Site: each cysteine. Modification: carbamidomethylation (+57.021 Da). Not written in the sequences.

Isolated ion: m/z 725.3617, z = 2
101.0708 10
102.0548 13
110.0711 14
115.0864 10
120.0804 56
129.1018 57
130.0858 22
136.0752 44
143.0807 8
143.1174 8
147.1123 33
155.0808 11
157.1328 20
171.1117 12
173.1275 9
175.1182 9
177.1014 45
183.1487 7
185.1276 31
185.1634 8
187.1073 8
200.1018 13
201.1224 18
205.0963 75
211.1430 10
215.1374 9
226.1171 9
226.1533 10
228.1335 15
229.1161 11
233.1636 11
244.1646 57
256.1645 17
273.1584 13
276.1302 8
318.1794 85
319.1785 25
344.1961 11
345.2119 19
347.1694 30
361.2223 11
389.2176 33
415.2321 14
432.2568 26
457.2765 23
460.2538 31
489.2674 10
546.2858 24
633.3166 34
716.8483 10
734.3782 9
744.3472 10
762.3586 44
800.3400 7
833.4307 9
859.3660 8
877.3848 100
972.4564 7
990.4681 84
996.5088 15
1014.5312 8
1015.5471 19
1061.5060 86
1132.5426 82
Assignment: GFIAALDQ[+0.9840]SGGSTPK (high)
Modified residues: deamidation on Q8 | Intensity explained: 73% | Bonds covered: 12 of 14 | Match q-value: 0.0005 | Neutral mass: 1448.709 Da
Annotation:
115.0864 → internal AA-28
120.0804 → imm. F
129.1018 → y1-18
130.0858 → y1-17
143.0807 → internal AA
147.1123 → y1
157.1328 → internal IA-28
177.1014 → a2
185.1276 → internal IA
201.1224 → internal LD-28
205.0963 → b2
226.1533 → y2-18
229.1161 → internal LD
244.1646 → y2
256.1645 → internal IAA
318.1794 → b3
345.2119 → y3
361.2223 → a4
389.2176 → b4
432.2568 → a5
460.2538 → b5
489.2674 → y5
546.2858 → y6
633.3166 → y7
716.8483 → precursor-17^2
744.3472 → y8-18
762.3586 → y8
877.3848 → y9
972.4564 → y10-18
990.4681 → y10
1061.5060 → y11
1132.5426 → y12

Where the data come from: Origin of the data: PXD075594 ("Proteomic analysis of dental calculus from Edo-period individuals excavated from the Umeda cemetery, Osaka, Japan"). Proteins were cut into peptides with trypsin. Spectra were acquired by HCD fragmentation; the instrument was Q Exactive Plus.